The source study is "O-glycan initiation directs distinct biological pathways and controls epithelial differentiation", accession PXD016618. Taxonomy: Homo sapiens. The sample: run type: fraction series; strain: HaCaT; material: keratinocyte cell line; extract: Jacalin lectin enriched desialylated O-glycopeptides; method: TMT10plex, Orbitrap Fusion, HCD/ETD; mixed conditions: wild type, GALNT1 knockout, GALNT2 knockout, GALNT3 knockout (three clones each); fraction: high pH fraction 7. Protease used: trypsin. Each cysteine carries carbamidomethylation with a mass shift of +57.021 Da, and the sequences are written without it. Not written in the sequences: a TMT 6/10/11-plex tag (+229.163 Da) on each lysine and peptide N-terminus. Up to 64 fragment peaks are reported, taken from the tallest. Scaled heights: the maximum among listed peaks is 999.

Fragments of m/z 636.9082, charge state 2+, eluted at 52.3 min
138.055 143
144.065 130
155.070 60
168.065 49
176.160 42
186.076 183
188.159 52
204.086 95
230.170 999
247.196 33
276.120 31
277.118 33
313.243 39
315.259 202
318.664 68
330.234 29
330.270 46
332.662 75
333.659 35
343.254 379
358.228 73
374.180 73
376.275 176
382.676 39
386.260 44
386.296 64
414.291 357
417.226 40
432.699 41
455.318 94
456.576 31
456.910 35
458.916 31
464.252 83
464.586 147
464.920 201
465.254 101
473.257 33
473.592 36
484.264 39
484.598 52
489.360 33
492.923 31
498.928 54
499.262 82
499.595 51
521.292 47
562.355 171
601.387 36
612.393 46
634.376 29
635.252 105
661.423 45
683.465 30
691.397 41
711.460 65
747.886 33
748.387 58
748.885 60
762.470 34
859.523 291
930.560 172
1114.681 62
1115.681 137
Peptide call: IAPTVWK - secure, 99%
PTMs: only the fixed ones; Elemental formula: C56[13C]8H103N11[15N]2O13; Monoisotopic mass: 1271.8007 Da; Mass error: +0.9 ppm; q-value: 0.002; Source protein: Sulfhydryl oxidase 1 (QSOX1, O00391); Position in protein: 286-292; Taxon: Homo sapiens
Assignments: tag ion at 230.170, a1 at 315.259, b1 at 343.254, y1 at 376.275, a2 at 386.296, b2 at 414.291, y2 at 562.355, b4 at 612.393, y3 at 661.423, a5 at 683.465, b5 at 711.460, y4 at 762.470, y5 at 859.523, y6 at 930.560